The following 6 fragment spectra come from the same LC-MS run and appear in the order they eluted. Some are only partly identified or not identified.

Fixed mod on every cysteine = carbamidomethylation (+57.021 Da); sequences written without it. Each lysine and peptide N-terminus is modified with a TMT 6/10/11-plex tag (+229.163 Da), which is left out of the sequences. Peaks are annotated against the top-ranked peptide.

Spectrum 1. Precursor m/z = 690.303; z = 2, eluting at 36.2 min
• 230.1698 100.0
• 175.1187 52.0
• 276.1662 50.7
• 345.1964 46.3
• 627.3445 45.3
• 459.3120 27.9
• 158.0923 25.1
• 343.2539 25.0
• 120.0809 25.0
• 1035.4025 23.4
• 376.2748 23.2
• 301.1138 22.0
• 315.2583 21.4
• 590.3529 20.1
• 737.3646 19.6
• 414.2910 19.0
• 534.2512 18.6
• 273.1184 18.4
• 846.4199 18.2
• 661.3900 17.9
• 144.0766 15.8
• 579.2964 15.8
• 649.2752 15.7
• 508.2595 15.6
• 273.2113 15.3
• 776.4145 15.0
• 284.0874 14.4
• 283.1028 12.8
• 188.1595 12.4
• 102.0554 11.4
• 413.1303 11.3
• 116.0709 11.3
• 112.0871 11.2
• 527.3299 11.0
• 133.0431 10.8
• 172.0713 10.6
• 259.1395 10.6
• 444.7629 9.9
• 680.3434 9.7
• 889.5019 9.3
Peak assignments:
imm R-NH3 112.0871
imm F 120.0809
imm C(cam) 133.0431
y1-NH3 158.0923
y1 175.1187
tag ion 230.1698
b1 345.1964
b2 508.2595
b3 579.2964
b4 680.3434
b5 737.3646
Candidates: {"DYATGFCCR selected as M+1": "50%", "none of these": "50%"}

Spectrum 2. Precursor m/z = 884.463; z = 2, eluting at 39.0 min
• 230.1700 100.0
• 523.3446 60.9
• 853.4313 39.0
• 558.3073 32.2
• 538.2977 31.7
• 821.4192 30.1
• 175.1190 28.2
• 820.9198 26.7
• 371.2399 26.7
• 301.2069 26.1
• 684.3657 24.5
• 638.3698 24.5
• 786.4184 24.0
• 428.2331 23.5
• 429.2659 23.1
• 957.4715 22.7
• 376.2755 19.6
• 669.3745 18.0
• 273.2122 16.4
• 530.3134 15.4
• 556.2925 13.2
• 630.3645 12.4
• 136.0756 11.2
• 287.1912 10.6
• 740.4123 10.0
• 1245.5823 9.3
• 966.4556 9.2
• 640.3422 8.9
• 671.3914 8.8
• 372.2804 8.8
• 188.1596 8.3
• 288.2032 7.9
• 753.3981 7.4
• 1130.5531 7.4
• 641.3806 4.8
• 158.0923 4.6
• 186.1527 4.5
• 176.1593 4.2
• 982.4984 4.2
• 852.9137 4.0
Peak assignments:
tag ion 230.1700
a1 273.2122
b1 301.2069
y1 376.2755
b2 429.2659
y2 523.3446
a3 530.3134
b3 558.3073
y3 638.3698
b4 671.3914
y4 753.3981
b5 786.4184
y6 982.4984
b8 1130.5531
b9 1245.5823
Candidates: {"AQEIDQTN[+0.9840]DFK": "99%"}
PTMs: deamidation on N8
Calculated mass: 1766.9092 Da
Matched intensity: 49%
Cleavages seen: 9 of 10
Protein: Isovaleryl-CoA dehydrogenase, mitochondrial (Ivd, Q9JHI5)
Protein's organism: Mus musculus
Order not fixed by the main ion series: Q6-T7

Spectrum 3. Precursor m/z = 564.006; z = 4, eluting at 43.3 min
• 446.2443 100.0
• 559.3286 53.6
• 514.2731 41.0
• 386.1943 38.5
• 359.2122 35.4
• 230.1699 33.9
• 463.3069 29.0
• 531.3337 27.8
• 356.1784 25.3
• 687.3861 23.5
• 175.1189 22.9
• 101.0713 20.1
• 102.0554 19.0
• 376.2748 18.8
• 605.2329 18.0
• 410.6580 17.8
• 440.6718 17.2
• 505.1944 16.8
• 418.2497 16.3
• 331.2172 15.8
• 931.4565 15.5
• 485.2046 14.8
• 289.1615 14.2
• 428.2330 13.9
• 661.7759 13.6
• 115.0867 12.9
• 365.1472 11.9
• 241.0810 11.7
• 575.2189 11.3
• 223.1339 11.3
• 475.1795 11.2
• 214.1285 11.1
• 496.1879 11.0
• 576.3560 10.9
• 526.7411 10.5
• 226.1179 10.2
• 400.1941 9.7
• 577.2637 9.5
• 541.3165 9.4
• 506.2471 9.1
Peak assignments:
imm Q 101.0713
imm E 102.0554
y1 175.1189
y2-H2O 214.1285
internal PQ 226.1179
tag ion 230.1699
y3 289.1615
a1 331.2172
b1 359.2122
y4-NH3 400.1941
a2 418.2497
b2-H2O 428.2330
b2 446.2443
y9-H2O++ 496.1879
y9++ 505.1944
y5 514.2731
a3 531.3337
b3-H2O 541.3165
b3 559.3286
y11++ 605.2329
y12++ 661.7759
b4 687.3861
b6 931.4565
Candidates: {"ESIQEDLAEEAPCPQGGR plus a calcium ion in place of two protons (+37.947 Da), site not determined": "90%"}
Protein: Phosphatidylinositol 3,4,5-trisphosphate 5-phosphatase 2 (Inppl1, Q6P549)
Protein's organism: Mus musculus

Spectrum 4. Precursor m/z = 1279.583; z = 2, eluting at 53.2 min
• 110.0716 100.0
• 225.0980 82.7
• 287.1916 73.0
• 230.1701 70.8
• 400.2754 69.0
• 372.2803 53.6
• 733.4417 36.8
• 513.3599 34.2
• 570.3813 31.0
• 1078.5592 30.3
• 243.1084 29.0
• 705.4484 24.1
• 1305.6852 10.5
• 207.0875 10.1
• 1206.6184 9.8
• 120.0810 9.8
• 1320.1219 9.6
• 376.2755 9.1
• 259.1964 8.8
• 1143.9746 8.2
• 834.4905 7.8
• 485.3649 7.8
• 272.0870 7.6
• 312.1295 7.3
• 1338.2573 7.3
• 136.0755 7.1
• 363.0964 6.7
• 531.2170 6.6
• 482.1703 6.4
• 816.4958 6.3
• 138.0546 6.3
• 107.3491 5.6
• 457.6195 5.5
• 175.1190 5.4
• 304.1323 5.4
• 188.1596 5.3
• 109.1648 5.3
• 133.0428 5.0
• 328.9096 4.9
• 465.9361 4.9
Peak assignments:
imm H 110.0716
imm F 120.0810
imm C(cam) 133.0428
imm Y 136.0755
y2-H2O 225.0980
tag ion 230.1701
y2 243.1084
a1 259.1964
b1 287.1916
y3-H2O 312.1295
internal SCD 363.0964
a2 372.2803
b2 400.2754
a3 485.3649
b3 513.3599
y5 531.2170
b4 570.3813
a5 705.4484
b5 733.4417
b6 834.4905
b8 1078.5592
b9 1206.6184
b10 1305.6852
Candidates: {"GILGYTEDQVVSCDFNSNSHS": "99%"}
PTMs: only the fixed ones
Calculated mass: 2557.1594 Da
Matched intensity: 86%
Cleavages seen: 11 of 20
Cleavage: one end was not made by the enzyme
Order not fixed by the main ion series: E7-D8, V11-N16, S17-S19, H20-S21

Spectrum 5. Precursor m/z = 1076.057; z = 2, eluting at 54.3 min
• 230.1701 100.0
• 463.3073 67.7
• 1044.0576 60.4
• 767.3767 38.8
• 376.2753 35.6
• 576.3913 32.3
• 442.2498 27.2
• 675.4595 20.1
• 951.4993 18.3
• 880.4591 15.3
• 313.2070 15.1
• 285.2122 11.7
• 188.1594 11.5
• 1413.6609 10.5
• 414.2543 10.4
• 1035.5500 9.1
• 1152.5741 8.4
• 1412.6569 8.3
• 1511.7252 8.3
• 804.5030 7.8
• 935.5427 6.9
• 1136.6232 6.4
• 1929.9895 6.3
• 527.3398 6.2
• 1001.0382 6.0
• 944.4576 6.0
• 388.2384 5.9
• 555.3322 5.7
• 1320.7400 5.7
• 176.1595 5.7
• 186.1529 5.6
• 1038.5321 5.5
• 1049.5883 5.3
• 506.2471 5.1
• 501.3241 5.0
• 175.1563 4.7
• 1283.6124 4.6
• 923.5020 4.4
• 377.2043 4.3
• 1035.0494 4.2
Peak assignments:
tag ion 230.1701
y1 376.2753
b1 377.2043
b2-CH4SO 442.2498
y2 463.3073
b2 506.2471
b3-CH4SO 555.3322
y3 576.3913
y4 675.4595
b5-CH4SO 767.3767
y5 804.5030
b6-CH4SO 880.4591
y6 935.5427
b6 944.4576
b7-CH4SO 951.4993
b8-CH4SO 1038.5321
precursor-CH4SO++ 1044.0576
y7 1049.5883
y8 1136.6232
b9-CH4SO 1152.5741
b10-CH4SO 1283.6124
y10 1320.7400
b11-CH4SO 1412.6569
b11-CH4SO M+1 1413.6609
b12-CH4SO 1511.7252
Candidates: {"M[+15.9949]EID[-18.0106]DLASNMEVISK": "45%", "M[+15.9949]EIDD[-18.0106]LASNMEVISK": "45%"}
Same sequence; the site is what is uncertain.
Protein: Myosin-1 (Myh1, Q5SX40)
Protein's organism: Mus musculus

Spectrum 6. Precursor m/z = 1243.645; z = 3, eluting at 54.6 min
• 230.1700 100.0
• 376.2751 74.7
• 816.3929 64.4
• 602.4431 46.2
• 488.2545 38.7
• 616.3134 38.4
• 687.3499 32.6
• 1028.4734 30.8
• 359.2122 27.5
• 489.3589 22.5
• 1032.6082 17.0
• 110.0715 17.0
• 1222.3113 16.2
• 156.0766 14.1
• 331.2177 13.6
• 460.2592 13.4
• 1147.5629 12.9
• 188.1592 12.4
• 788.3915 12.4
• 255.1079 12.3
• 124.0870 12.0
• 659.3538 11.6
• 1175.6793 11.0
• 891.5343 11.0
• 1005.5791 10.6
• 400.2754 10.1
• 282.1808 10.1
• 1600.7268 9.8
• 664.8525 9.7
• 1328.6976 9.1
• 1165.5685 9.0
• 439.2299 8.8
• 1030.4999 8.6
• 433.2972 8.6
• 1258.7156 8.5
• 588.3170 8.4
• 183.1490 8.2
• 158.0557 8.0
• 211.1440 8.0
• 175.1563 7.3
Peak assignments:
tag ion 230.1700
a1 331.2177
b1 359.2122
y1 376.2751
a2 460.2592
b2 488.2545
y2 489.3589
a3 588.3170
y3 602.4431
b3 616.3134
a4 659.3538
b4 687.3499
b5 816.3929
y6 891.5343
y7 1005.5791
b7 1028.4734
y9 1175.6793
y10-CH4SO 1258.7156
b13 1600.7268
Candidates: {"EEQAEPDGTEVADKTAYLM[+15.9949]GLNSSDLLK selected as M+1": "90%"}
PTMs: oxidation on M19
Calculated mass: 3726.9118 Da
Matched intensity: 71%
Cleavages seen: 13 of 27
Protein: Myosin-3 (Myh3, P13541)
Protein's organism: Mus musculus
Order not fixed by the main ion series: P6-D7, G8-D13, K14-M19, G20-L21, S23-D25

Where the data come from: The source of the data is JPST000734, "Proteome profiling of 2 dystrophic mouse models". Biological source: Mus musculus. Proteins were cut into peptides with trypsin. For these measurements the instrument was Q Exactive and fragmentation was done by HCD.